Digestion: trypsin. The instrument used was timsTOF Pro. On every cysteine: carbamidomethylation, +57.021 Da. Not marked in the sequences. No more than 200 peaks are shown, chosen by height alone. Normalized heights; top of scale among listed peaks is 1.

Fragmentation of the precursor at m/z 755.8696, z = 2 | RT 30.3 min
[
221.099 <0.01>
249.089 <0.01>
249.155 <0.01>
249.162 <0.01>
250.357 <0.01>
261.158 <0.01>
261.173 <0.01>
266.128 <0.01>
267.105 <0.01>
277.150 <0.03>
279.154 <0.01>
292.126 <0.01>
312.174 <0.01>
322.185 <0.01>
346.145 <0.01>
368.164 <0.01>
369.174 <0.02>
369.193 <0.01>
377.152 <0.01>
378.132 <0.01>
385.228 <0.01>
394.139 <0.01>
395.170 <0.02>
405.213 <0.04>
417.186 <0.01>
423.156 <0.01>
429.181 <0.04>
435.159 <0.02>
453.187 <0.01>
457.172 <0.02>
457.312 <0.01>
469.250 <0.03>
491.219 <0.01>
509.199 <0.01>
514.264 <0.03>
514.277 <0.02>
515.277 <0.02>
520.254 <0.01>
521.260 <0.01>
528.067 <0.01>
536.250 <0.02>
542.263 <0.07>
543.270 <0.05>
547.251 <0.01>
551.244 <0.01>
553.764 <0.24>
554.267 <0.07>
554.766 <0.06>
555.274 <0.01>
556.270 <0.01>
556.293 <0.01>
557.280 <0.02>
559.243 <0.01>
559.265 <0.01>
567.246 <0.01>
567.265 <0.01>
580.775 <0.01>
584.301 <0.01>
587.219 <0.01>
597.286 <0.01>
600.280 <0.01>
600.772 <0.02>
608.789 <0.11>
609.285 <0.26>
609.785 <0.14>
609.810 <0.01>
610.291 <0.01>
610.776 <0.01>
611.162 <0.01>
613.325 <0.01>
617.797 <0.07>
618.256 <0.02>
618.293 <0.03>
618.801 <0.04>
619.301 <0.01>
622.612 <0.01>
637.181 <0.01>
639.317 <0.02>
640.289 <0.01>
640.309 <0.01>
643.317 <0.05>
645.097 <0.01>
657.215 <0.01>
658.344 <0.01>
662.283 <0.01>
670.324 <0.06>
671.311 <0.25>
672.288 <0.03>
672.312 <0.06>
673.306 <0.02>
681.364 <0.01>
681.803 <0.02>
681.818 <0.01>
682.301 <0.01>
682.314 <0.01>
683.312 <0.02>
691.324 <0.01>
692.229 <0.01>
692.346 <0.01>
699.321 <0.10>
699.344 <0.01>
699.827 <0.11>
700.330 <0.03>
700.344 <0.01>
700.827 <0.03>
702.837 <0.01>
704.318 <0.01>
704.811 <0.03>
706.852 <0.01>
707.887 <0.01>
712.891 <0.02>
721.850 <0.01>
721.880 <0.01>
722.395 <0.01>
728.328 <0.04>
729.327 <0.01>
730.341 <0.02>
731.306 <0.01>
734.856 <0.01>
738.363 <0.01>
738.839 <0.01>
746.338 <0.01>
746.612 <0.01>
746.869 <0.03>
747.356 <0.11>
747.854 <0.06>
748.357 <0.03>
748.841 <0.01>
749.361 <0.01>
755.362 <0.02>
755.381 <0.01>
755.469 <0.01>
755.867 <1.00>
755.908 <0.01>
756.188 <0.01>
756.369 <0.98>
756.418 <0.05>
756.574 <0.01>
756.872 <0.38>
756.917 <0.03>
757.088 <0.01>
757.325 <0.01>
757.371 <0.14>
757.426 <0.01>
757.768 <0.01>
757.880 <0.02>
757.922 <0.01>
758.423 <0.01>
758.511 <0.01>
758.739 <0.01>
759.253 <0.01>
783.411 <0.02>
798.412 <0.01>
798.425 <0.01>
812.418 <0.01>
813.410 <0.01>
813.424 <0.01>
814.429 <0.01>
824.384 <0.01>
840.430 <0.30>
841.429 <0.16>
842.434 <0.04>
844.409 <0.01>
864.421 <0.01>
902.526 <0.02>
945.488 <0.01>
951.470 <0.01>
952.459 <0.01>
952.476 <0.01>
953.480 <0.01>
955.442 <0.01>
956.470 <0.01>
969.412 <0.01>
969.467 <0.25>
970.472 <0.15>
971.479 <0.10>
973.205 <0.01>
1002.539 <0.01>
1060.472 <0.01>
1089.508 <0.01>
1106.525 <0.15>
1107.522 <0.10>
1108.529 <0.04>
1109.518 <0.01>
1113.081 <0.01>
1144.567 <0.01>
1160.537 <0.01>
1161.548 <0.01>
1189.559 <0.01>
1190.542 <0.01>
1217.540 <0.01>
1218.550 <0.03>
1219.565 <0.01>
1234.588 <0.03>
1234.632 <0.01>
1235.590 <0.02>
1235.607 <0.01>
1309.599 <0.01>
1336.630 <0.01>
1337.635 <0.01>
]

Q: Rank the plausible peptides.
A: IYQHEGINSFFR
Est. probability: 99%

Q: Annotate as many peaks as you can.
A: 322.19 [y2 +FR], 469.25 [y3 +F], 556.29 [y4 +S], 670.32 [y5 +N], 783.41 [y6 +I], 840.43 [y7 +G], 969.47 [y8 +E], 1106.53 [y9 +H], 553.76 [y9(2+)], 1234.59 [y10 +Q], 617.80 [y10(2+)], 699.32 [y11(2+) +Y], 277.15 [b2 +IY], 405.21 [b3 +Q], 542.26 [b4 +H], 671.31 [b5 +E], 728.33 [b6 +G], 955.44 [b8 +IN], 1189.56 [b10 +SF], 1336.63 [b11 +F], 951.47 [y8-H2O], 952.46 [y8-NH3], 1089.51 [y9-NH3], 1217.54 [y10-NH3], 608.79 [y10-H2O(2+)], 609.29 [y10-NH3(2+)], 824.38 [b7-NH3], 249.16 [a2], 643.32 [a5], 700.33 [a6], 746.87 [prec-H2O(2+)], 747.36 [prec-NH3(2+)], 755.87 [prec(2+)], 267.11 [internal HE], 292.13 [internal YQ], 429.18 [internal YQH], 554.27 [y9(2+) 13C], 554.77 [y9(2+) 13C2], 609.79 [y10-NH3(2+) 13C], 610.29 [y10-NH3(2+) 13C2], 618.29 [y10(2+) 13C], 618.80 [y10(2+) 13C2], 619.30 [y10(2+) 13C3], 672.31 [b5 13C], 699.83 [y11(2+) 13C], 729.33 [b6 13C], 747.85 [prec-NH3(2+) 13C], 748.36 [prec-NH3(2+) 13C2], 756.37 [prec(2+) 13C], 756.87 [prec(2+) 13C2], 841.43 [y7 13C], 842.43 [y7 13C2], 952.48 [y8-H2O 13C], 953.48 [y8-H2O 13C2], 970.47 [y8 13C], 971.48 [y8 13C2], 1107.52 [y9 13C], 1108.53 [y9 13C2], 1235.59 [y10 13C], 1337.64 [b11 13C]

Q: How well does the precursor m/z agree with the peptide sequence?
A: Against the calculated m/z of 755.8755, the error is -7.8 ppm.